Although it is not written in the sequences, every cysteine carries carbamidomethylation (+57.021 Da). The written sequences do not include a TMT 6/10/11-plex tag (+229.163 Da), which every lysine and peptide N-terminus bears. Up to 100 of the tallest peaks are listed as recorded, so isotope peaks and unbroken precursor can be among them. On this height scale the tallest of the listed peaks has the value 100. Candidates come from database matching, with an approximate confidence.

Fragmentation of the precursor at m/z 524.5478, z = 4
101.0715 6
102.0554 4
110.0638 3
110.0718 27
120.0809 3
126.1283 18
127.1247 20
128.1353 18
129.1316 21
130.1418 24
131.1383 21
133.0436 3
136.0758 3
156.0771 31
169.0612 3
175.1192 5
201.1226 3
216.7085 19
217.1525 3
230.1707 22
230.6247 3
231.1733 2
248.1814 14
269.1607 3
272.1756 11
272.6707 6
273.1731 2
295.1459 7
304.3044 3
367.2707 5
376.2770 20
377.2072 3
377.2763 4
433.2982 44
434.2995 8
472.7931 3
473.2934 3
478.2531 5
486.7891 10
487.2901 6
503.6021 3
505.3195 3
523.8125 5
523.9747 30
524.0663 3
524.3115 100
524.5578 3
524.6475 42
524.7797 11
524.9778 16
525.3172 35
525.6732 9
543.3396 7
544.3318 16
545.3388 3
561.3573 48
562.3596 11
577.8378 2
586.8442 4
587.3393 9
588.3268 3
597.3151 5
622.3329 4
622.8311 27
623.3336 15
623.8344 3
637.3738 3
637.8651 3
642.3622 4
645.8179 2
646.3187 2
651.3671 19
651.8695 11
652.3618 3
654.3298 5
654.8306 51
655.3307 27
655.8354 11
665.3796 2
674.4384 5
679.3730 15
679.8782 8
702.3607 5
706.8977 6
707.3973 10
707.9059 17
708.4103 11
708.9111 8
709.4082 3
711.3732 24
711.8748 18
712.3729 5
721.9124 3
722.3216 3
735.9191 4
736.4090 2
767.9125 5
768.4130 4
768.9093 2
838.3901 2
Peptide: M(ox)TEDNKDLIQGK
Posterior probability: 99%
Mods: oxidation on M1; Calculated monoisotopic mass: 2094.1599 Da; Mass error: +1.0 ppm; Bond coverage: 9 of 11; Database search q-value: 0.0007; From protein: Protein disulfide-isomerase A3 (Pdia3, P11598); Protein positions: 247-258; Observed mass: 2094.162 Da
Marked peaks: 654.8306 = b7++, 561.3573 = y3+, 433.2982 = y2+, 655.3307 = b7++ isotope, 711.3732 = b8++, 130.1418 = tag reporter, 230.1707 = whole tag, 131.1383 = tag reporter, 129.1316 = tag reporter, 376.2770 = y1+, 127.1247 = tag reporter, 126.1283 = tag reporter, 128.1353 = tag reporter, 711.8748 = b8++ isotope, 544.3318 = y3-NH3+, 562.3596 = y3+ isotope, 655.8354 = b7++ 2nd isotope, 587.3393 = internal DNK, 434.2995 = y2+ isotope, 272.6707 = y3-NH3++, 101.0715 = imm Q, 702.3607 = b8-H2O++, 712.3729 = b8++ 2nd isotope, 767.9125 = b9++, 674.4384 = y4+, 597.3151 = b6++, 478.2531 = b2+, 102.0554 = imm E, 768.4130 = b9++ isotope, 545.3388 = y3-NH3+ isotope, 377.2072 = b1+, 217.1525 = y2++, 722.3216 = b4+, 646.3187 = b7-NH3++, 768.9093 = b9++ 2nd isotope, 273.1731 = y3-NH3++ isotope, 645.8179 = b7-H2O++, 231.1733 = whole tag isotope

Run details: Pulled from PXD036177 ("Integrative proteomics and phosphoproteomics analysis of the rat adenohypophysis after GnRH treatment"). The biological source of the sample is Rattus norvegicus. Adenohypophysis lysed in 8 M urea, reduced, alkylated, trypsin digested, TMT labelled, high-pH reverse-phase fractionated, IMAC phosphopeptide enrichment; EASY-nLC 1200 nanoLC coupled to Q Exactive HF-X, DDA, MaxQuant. The digesting enzyme was trypsin. The experiment used HCD for fragmentation.